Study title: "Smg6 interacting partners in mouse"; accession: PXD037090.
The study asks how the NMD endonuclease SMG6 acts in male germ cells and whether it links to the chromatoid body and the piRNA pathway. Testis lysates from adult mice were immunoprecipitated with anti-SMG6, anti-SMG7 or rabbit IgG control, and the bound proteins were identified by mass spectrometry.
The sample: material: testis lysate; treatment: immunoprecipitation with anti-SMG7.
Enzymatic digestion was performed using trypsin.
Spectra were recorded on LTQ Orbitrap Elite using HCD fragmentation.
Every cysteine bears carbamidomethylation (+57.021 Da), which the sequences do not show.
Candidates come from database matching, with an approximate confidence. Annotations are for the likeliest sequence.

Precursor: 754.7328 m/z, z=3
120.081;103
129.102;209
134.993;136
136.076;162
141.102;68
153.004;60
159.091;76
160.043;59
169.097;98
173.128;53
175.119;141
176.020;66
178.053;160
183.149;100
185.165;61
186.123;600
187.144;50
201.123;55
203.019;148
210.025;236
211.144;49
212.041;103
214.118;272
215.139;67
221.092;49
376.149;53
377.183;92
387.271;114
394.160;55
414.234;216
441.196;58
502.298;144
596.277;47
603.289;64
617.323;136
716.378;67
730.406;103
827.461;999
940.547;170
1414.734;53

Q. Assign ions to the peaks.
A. y1 at 175.119, y3 at 387.271, y4 at 502.298, y5 at 617.323, y6 at 730.406, y7 at 827.461, y7++ at 414.234, y8 at 940.547, y12 at 1414.734, b2 at 214.118, b3 at 377.183, b10-H2O++ at 596.277, a2 at 186.123, SL-CO internal at 173.128, LP-CO internal at 183.149, SL internal at 201.123, LP internal at 211.144, YTE-H2O internal at 376.149, YTE internal at 394.160, PLDD internal at 441.196, imm. Y at 136.076

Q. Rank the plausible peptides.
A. NVYTEIKCNSLLPLDDIVR
ID confidence: 99%

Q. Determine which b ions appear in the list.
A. b2 and b3.

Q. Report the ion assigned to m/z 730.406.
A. mz=730.406; ion=y6; description=the last 6 residues (LDDIVR), charge 1+

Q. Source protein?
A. Inositol 1,4,5-trisphosphate-gated calcium channel ITPR1 (Itpr1, P11881), residues 1389 to 1407; number of other genes with the same peptide: 1.